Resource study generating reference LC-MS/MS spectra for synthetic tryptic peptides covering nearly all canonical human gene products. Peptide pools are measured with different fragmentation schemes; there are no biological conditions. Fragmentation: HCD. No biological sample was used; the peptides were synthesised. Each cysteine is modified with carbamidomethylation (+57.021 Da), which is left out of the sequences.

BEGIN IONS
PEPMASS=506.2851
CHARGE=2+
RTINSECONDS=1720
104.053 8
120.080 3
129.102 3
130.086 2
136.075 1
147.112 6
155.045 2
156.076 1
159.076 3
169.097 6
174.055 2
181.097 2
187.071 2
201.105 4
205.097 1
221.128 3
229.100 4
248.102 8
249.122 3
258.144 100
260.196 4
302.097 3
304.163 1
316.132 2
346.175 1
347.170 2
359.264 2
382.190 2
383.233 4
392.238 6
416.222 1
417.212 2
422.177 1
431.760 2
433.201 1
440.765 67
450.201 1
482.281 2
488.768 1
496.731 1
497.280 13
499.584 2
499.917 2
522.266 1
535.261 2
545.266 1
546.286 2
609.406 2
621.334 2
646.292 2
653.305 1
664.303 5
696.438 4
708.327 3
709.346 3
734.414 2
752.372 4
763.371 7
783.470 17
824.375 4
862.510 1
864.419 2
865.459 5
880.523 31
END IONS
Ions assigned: immonium M at 104.053, y1-H2O+ at 129.102, y1-NH3+ at 130.086, y1+ at 147.112, a2+ at 201.105, b2+ at 229.100, y2+ at 260.196, b3+ at 316.132, y3+ at 359.264, y7-H2O++ at 383.233, y7++ at 392.238, y8-H2O++ at 431.760, y8++ at 440.765, precursor-H2O++ at 497.280, int(PSSHI) at 522.266, y5+ at 609.406, int(PSSHIV) at 621.334, b6+ at 653.305, y6+ at 696.438, b7+ at 752.372, y7+ at 783.470, y8-H2O+ at 862.510, b8+ at 865.459, y8+ at 880.523
Sequences that fit: {"MPSSHIVLK": "secure, 99%"}
Mods: none | Formula: C45H78N12O12S | Bonds covered: 7 of 8 | Measured neutral mass: 1010.556 Da